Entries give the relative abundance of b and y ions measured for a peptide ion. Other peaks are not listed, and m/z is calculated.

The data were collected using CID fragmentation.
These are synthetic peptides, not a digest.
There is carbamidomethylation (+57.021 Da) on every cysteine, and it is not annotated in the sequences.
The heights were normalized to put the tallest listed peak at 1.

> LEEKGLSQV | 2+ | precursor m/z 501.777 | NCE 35
243.134 (0.450) "b2+"
246.145 (0.080) "y2+"
316.192 (0.070) "y6++"
333.177 (0.220) "y3+"
372.177 (0.110) "b3+"
379.208 (0.060) "b7++"
443.237 (1.000) "b8++"
445.235 (0.080) "y8++"
446.261 (0.030) "y4+"
557.293 (0.030) "b5+"
631.377 (0.100) "y6+"
670.377 (0.400) "b6+"
757.409 (0.210) "b7+"
760.420 (0.710) "y7+"
885.468 (0.370) "b8+"
889.463 (0.040) "y8+"

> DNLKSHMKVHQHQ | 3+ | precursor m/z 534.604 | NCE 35
230.077 (0.140) "b2+"
275.130 (0.020) "y4++"
284.135 (0.090) "y2+"
324.664 (0.030) "y5++"
343.161 (0.040) "b3+"
348.177 (0.020) "b6++"
388.712 (0.060) "y6++"
412.194 (0.060) "y3+"
413.697 (0.030) "b7++"
454.232 (0.150) "y7++"
471.256 (0.060) "b4+"
477.745 (0.180) "b8++"
522.761 (0.270) "y8++"
527.279 (0.060) "b9++"
549.253 (0.140) "y4+"
558.288 (0.050) "b5+"
566.277 (0.300) "y9++"
595.809 (0.120) "b10++"
630.325 (0.390) "y10++"
648.321 (0.160) "y5+"
659.838 (0.180) "b11++"
686.867 (0.260) "y11++"
695.347 (0.090) "b6+"
728.367 (1.000) "b12++"
743.888 (0.010) "y12++"
776.416 (0.070) "y6+"
826.388 (0.080) "b7+"
907.457 (0.020) "y7+"
954.483 (0.010) "b8+"

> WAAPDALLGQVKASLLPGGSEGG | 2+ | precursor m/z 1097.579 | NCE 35
541.241 (0.030) "b5+"
560.231 (1.000) "y7+"
612.278 (0.020) "b6+"
673.315 (0.222) "y8+"
725.362 (0.040) "b7+"
786.399 (0.020) "y9+"
838.446 (0.081) "b8+"
866.493 (0.010) "b17++"
873.431 (0.030) "y10+"
895.467 (0.030) "b9+"
933.502 (0.192) "y20++"
944.468 (0.030) "y11+"
969.021 (0.091) "y21++"
1023.526 (0.071) "b10+"
1031.552 (0.051) "b21++"
1072.563 (0.131) "y12+"
1122.594 (0.101) "b11+"
1171.632 (0.091) "y13+"
1250.689 (0.030) "b12+"
1299.690 (0.030) "y14+"
1321.726 (0.040) "b13+"
1356.712 (0.242) "y15+"
1408.758 (0.040) "b14+"
1469.796 (0.101) "y16+"
1521.842 (0.141) "b15+"
1582.880 (0.020) "y17+"
1634.927 (0.778) "b16+"
1653.917 (0.030) "y18+"
1865.997 (0.010) "y20+"

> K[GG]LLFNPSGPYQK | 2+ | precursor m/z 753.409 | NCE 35
340.174 (0.010) "y6++"
356.229 (0.210) "b2+"
388.701 (0.030) "y7++"
438.235 (0.010) "y3+"
445.722 (0.010) "y8++"
457.758 (0.020) "b7++"
469.313 (0.470) "b3+"
486.269 (0.010) "b8++"
535.287 (0.130) "y4+"
575.798 (0.020) "y10++"
592.309 (0.170) "y5+"
616.382 (0.390) "b4+"
632.340 (0.020) "y11++"
679.341 (0.100) "y6+"
680.356 (0.100) "b11++"
730.425 (0.640) "b5+"
776.394 (1.000) "y7+"
827.477 (0.030) "b6+"
890.437 (0.590) "y8+"
914.509 (0.110) "b7+"
971.531 (0.110) "b8+"
1037.505 (0.780) "y9+"
1068.584 (0.010) "b9+"
1150.589 (0.770) "y10+"
1231.647 (0.050) "b10+"
1263.673 (0.040) "y11+"
1359.706 (0.080) "b11+"